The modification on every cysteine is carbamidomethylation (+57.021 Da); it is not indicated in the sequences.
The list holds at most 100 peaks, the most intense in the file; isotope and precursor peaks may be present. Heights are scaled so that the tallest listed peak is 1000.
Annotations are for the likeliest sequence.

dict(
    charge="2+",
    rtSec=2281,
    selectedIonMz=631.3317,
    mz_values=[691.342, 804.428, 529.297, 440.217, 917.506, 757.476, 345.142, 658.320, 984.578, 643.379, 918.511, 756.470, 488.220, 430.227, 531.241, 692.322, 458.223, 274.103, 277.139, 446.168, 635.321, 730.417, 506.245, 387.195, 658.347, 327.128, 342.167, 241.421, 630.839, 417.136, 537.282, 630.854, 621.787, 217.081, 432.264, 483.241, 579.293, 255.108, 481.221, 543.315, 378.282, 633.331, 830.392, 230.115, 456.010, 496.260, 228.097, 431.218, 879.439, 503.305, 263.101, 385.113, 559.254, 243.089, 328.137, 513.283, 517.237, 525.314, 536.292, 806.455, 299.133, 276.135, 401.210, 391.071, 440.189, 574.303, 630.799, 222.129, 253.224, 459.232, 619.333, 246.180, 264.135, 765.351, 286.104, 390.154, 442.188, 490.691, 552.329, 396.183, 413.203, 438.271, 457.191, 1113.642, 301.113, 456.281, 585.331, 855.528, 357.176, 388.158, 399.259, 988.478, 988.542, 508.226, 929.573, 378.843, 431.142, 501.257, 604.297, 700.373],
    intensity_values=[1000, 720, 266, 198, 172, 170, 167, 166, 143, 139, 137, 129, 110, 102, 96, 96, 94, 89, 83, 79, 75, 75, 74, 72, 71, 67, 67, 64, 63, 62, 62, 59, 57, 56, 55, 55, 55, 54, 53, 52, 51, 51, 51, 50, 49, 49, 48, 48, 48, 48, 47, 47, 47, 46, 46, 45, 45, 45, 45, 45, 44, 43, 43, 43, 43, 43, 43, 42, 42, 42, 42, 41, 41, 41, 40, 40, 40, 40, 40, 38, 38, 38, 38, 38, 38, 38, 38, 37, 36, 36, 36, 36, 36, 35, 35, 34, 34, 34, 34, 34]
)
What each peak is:
ion	m/z
y2	246.180
y3	432.264
y6	691.342
y7	804.428
y8	917.506
y9	988.542
b3	274.103
b4	345.142
b5	458.223
b9	830.392
y10-18(2+)	536.292
b4-18	327.128
b5-18	440.217
a5	430.227
internal TALL	399.259
internal GSDW	446.168
y8 13C	918.511
Proposed sequence: GDTALLGSDWVK
Confidence: fairly high
Modified residues: none; Formula: C56H88N14O19; Error: +11.0 ppm; Explained intensity: 39%; Backbone bonds with an ion: 6 of 11; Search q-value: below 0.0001; Species: Brucella abortus; Measured neutral mass: 1260.649 Da; Order taken from the database: G1-T3, G7-D9, V11-K12

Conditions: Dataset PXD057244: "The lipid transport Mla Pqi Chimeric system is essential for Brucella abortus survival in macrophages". Sample species: Brucella abortus. Digestion: trypsin. The mass spectrometer used for acquisition was timsTOF Pro.